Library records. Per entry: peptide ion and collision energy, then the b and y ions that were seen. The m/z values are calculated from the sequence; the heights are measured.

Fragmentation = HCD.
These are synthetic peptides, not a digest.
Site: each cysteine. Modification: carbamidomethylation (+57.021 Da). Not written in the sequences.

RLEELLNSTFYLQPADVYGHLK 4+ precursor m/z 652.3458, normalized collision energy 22
147.11 8 y1
321.18 7 b5^2
377.73 17 b6^2
434.75 16 b7^2
454.28 5 y4
478.26 25 b8^2
500.27 31 y9^2
517.60 15 y13^3
528.28 19 b4
551.29 13 y14^3
564.30 11 y10^2
580.30 13 y15^3
617.34 10 y5
618.31 17 y16^3
620.84 20 y11^2
641.36 100 b5
656.01 7 y17^3
702.37 61 y12^2
754.45 53 b6
775.90 100 y13^2
826.43 35 y14^2
831.44 15 y7
868.49 18 b7
869.94 46 y15^2
926.97 46 y16^2
955.52 8 b8
999.53 46 y9
1056.57 10 b9

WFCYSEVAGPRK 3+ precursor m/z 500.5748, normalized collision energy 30
147.11 2 y1
229.15 3 y4^2
264.67 15 y5^2
314.20 7 y6^2
334.15 8 b2
400.27 5 y3
422.24 4 y8^2
457.29 54 y4
494.19 4 b3
503.77 17 y9^2
528.33 100 y5
583.78 55 y10^2
627.39 30 y6
657.32 44 y11^2
756.44 16 y7
843.47 33 y8
1006.53 23 y9

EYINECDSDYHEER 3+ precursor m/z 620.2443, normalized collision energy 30
175.12 24 y1
285.64 10 y4^2
293.11 49 b2
304.16 42 y2
367.17 23 y5^2
424.68 9 y6^2
433.20 47 y3
468.20 34 y7^2
525.71 24 y8^2
570.26 57 y4
605.73 84 y9^2
670.25 41 y10^2
727.27 100 y11^2
733.33 42 y5
783.81 31 y12^2
848.35 25 y6
935.39 49 y7
1050.41 51 y8
1210.44 41 y9
1339.49 10 y10

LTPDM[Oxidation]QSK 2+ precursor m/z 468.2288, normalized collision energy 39
147.11 100 y1
215.14 53 b2
234.14 67 y2
361.16 66 y6^2
362.20 12 y3
509.24 37 y4
624.27 47 y5
721.32 45 y6

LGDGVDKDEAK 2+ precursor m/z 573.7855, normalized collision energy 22
147.11 21 y1
171.11 7 b2
218.15 100 y2
286.14 15 b3
343.16 4 b4
347.19 32 y3
431.22 61 y8^2
442.23 12 b5
462.22 8 y4
488.73 42 y9^2
500.73 2 b10^2
517.24 60 y10^2
557.26 19 b6
590.31 26 y5
685.35 3 b7
705.34 37 y6
800.38 33 b8
804.41 4 y7
861.43 18 y8
929.42 100 b9
976.46 8 y9
1000.46 26 b10
1033.48 8 y10

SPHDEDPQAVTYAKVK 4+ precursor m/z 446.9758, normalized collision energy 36
147.11 42 y1
185.09 16 b2
246.18 46 y2
283.61 3 b5^2
304.69 5 y5^2
322.15 17 b3
341.13 18 b6^2
355.22 20 y6^2
374.28 38 y3
389.65 13 b7^2
437.18 19 b4
445.31 87 y4
453.68 5 b8^2
566.22 26 b5
608.38 71 y5
681.25 95 b6
709.42 100 y6
778.30 5 b7
808.49 17 y7
879.53 11 y8
906.36 4 b8

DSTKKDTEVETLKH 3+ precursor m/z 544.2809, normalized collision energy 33
156.08 100 y1
203.07 6 b2
284.17 6 y2
314.18 3 y5^2
363.71 6 y6^2
397.26 2 y3
453.21 6 b8^2
498.30 9 y4
502.75 5 b9^2
567.27 3 b10^2
617.79 4 b11^2
627.35 16 y5
664.36 4 y11^2
674.34 3 b12^2
675.33 5 b6
714.89 3 y12^2
726.41 8 y6
738.38 5 b13^2
905.42 4 b8

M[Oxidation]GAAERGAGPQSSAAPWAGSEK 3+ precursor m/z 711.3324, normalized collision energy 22
205.06 15 b2
276.10 17 b3
347.14 5 b4
380.67 3 b8^2
387.69 26 y7^2
409.18 3 b9^2
420.21 7 y4
423.21 8 y8^2
457.71 4 b10^2
491.25 6 y5
521.74 46 b11^2
545.76 2 y11^2
565.26 28 b12^2
608.77 20 b13^2
609.79 3 y12^2
632.28 3 b6
644.29 36 b14^2
658.32 15 y13^2
677.33 4 y6
679.81 68 b15^2
686.83 11 y14^2
750.86 2 y16^2
760.34 15 b8
774.38 100 y7
817.36 13 b9
821.38 2 b17^2
828.91 4 y17^2
845.42 51 y8
856.89 3 b18^2
893.43 9 y18^2
916.45 27 y9
928.95 26 y19^2
964.47 6 y20^2
992.98 7 y21^2
1003.48 18 y10
1042.47 5 b11
1090.52 23 y11
1218.57 2 y12
1358.61 5 b15

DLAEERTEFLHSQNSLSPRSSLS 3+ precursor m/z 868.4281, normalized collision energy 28
106.05 6 y1
110.07 99 imm H
219.13 9 y2
229.12 33 b2
300.16 11 b3
631.82 9 y12^2
646.35 67 y6
671.33 99 b11^2
700.35 100 y13^2
714.34 9 b6
714.84 78 b12^2
733.38 63 y7
756.89 14 y14^2
778.87 51 b13^2
815.39 8 b7
830.43 96 y15^2
835.89 52 b14^2
846.47 56 y8
879.41 35 b15^2
933.50 46 y9
935.95 22 b16^2
944.43 21 b8
979.47 28 b17^2
1023.52 8 y18^2
1047.54 50 y10
1091.50 29 b9
1175.60 32 y11
1188.08 15 y21^2
1204.58 90 b10
1262.63 55 y12

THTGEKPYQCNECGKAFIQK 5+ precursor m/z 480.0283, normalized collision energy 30
147.11 67 y1
239.11 100 b2
275.17 24 y2
340.16 29 b3
348.17 12 b9^3
376.19 12 b7^2
388.26 20 y3
396.24 41 y7^2
457.72 47 b8^2
476.26 55 y8^2
521.75 15 b9^2
526.23 20 b5
597.80 21 y10^2
601.77 14 b10^2
606.36 39 y5
677.82 24 y11^2